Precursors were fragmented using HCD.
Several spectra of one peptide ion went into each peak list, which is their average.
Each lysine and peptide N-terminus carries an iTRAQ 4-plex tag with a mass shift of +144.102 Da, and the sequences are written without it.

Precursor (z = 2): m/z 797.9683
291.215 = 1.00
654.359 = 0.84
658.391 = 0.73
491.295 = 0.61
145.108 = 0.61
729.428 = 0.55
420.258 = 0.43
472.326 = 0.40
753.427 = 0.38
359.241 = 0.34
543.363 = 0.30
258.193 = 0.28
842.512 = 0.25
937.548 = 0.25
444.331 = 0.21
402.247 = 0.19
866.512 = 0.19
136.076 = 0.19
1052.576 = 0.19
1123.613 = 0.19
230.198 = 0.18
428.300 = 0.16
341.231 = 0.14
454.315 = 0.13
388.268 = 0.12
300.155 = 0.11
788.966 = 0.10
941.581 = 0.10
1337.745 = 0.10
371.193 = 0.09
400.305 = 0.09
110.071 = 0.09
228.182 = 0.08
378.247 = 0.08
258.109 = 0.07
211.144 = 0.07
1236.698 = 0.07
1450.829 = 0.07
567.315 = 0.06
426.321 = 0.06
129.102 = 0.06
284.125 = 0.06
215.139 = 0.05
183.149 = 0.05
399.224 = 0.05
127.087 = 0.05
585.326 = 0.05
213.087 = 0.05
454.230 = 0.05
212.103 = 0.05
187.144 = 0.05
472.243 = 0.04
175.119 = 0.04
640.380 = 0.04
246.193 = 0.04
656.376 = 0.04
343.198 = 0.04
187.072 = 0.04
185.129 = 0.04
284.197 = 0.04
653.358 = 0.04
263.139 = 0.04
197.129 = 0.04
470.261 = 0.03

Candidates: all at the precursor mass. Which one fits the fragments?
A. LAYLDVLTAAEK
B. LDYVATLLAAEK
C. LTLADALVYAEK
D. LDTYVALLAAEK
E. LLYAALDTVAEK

Pick C, LTLADALVYAEK. Matched b and y ions by option: 5 for A, 5 for B, 19 for C, 5 for D and 5 for E.

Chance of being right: 0.99
Ions assigned: 291.215 is y1, 654.359 is y4, 658.391 is b5, 491.295 is y3, 145.108 is whole tag, 729.428 is b6, 420.258 is y2, 472.326 is b3, 753.427 is y5, 359.241 is b2, 543.363 is b4, 258.193 is b1, 842.512 is b7, 937.548 is y7, 444.331 is a3, 402.247 is y2-H2O, 866.512 is y6, 136.076 is Y immonium, 1052.576 is y8, 1123.613 is y9, 230.198 is a1, 341.231 is b2-H2O, 454.315 is b3-H2O, 300.155 is int LAD, 788.966 is precursor-H2O++, 941.581 is b8, 1337.745 is y11, 371.193 is int LADA, 258.109 is int ADA, 1236.698 is y10, 215.139 is int TL, 399.224 is int DALV, 187.144 is int TL-CO, 640.380 is b5-H2O, 187.072 is int AD, 185.129 is int LA, 284.197 is int ALV, 263.139 is int VY, 197.129 is int TL-H2O